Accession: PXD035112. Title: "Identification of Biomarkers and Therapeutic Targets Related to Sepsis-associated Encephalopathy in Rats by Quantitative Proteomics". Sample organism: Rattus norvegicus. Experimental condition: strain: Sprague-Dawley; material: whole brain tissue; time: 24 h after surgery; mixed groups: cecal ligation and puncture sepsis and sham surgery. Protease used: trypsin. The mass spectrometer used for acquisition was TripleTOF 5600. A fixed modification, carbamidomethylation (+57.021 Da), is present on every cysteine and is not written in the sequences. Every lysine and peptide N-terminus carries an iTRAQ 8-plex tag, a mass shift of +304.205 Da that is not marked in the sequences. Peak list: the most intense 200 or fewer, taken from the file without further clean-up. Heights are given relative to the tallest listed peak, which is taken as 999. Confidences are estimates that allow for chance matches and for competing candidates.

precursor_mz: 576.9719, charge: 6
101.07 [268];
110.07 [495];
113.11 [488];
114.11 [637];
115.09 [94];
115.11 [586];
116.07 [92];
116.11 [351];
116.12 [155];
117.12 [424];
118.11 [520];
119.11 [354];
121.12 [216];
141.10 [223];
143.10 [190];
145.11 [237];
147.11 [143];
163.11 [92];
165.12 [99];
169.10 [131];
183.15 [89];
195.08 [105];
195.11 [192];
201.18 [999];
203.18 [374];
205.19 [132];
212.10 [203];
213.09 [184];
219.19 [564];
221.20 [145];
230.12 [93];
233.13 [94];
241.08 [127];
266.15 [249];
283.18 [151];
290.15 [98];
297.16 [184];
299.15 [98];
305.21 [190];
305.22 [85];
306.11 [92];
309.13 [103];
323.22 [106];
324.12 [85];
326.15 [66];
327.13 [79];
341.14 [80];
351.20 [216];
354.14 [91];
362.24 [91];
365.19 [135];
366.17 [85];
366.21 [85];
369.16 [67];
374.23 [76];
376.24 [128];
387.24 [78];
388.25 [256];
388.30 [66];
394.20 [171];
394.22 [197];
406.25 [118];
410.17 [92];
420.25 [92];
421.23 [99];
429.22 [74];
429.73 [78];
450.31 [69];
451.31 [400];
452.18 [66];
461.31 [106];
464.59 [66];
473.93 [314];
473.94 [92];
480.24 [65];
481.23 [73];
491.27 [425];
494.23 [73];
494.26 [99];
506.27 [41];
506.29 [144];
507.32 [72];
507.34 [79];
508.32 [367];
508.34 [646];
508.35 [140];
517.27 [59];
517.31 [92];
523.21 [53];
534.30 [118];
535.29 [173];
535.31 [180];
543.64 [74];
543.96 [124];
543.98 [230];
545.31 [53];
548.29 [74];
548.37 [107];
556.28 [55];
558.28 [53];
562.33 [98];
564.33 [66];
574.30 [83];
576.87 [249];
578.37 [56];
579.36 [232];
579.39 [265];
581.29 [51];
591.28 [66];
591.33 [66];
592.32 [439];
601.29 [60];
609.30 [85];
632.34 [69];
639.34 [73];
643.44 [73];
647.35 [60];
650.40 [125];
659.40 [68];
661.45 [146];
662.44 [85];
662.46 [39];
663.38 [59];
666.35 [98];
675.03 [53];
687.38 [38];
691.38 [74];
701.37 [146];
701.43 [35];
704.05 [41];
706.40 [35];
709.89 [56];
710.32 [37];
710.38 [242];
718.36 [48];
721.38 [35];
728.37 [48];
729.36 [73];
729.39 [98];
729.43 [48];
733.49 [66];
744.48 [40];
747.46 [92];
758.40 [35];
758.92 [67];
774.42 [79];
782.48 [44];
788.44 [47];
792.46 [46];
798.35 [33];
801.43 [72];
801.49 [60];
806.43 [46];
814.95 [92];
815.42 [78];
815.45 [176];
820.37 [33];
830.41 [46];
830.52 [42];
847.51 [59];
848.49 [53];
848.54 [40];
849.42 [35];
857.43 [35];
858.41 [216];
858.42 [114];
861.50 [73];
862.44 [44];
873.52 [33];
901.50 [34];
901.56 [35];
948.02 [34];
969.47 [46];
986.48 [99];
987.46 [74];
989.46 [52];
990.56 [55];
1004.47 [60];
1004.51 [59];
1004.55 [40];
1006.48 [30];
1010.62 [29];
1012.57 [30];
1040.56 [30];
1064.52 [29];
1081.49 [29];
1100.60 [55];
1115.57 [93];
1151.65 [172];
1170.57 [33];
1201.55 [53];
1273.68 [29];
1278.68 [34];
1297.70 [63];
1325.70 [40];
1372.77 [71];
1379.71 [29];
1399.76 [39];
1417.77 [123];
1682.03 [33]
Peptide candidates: {"TEGHEEKPLPPAQSQTQEGGPAAGK": 0.99}
Monoisotopic mass: 3455.8413 Da | Explained intensity: 41% | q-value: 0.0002 | Species: Rattus norvegicus | Measured neutral mass: 3455.788 Da | Order not shown by the fragments: P10-A12, Q15-Q17
Annotated peaks:
mz,ion
101.07,immonium Q
110.07,immonium H
113.11,reporter ion
114.11,reporter ion
115.11,reporter ion
116.11,reporter ion
116.12,reporter ion
117.12,reporter ion
118.11,reporter ion
119.11,reporter ion
121.12,reporter ion
212.10,internal GGP
266.15,internal PPA
297.16,internal PAQ
341.14,internal EGGP
365.19,b4²⁺
374.23,y5²⁺
406.25,b1
451.31,y1
473.93,b7³⁺
494.23,b6²⁺
506.29,b8³⁺
508.34,y2
535.31,b2
543.98,b9³⁺
564.33,a3
579.39,y3
592.32,b3
609.30,internal PPAQSQ
632.34,b12³⁺
643.44,internal KPL
650.40,y4
659.40,internal EKP
675.03,b13³⁺
701.37,b7-H2O²⁺
704.05,b14³⁺
710.38,b7²⁺
729.39,b4
747.46,y5
758.92,b8²⁺
788.44,internal EEKP
806.43,b9-H2O²⁺
815.45,b9²⁺
857.43,y15-NH3²⁺
858.42,b5
861.50,y7
948.02,b12²⁺
969.47,b6-H2O
987.46,b6
990.56,y8
1100.60,y9-H2O